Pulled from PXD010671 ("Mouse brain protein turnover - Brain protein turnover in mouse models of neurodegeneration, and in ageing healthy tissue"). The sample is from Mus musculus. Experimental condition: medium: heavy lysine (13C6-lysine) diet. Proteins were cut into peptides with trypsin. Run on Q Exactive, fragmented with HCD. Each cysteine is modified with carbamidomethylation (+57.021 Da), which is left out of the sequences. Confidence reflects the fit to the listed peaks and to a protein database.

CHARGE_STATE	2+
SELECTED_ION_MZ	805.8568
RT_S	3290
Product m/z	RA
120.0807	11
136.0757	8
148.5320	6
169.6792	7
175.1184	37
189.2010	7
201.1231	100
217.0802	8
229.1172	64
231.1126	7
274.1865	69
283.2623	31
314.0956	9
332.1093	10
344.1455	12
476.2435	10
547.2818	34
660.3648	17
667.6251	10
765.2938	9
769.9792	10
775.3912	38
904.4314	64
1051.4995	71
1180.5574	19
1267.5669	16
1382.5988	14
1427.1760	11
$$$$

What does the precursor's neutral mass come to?
1609.699 Da [(m/z − 1.00728) × 2].

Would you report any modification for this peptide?
No reportable modification.

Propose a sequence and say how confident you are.
- DLDSEFEDLASDVR, 99%

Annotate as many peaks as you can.
120.0807 [immonium F], 175.1184 [y1], 201.1231 [a2], 217.0802 [int(SE)], 229.1172 [b2], 274.1865 [y2], 314.0956 [int(DSE-H2O)], 332.1093 [int(DSE)], 344.1455 [b3], 476.2435 [y4], 547.2818 [y5], 660.3648 [y6], 775.3912 [y7], 904.4314 [y8], 1051.4995 [y9], 1267.5669 [y11], 1382.5988 [y12]

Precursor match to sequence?
With a calculated m/z of 805.8627, the error comes to -7.3 ppm.

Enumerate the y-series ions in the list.
y1, y2, y4, y5, y6, y7, y8, y9, y11 and y12.

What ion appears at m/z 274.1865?
The ion y2 gives the peak at m/z 274.1865; it corresponds to the last 2 residues (VR), charge 1+.

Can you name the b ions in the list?
b2 and b3.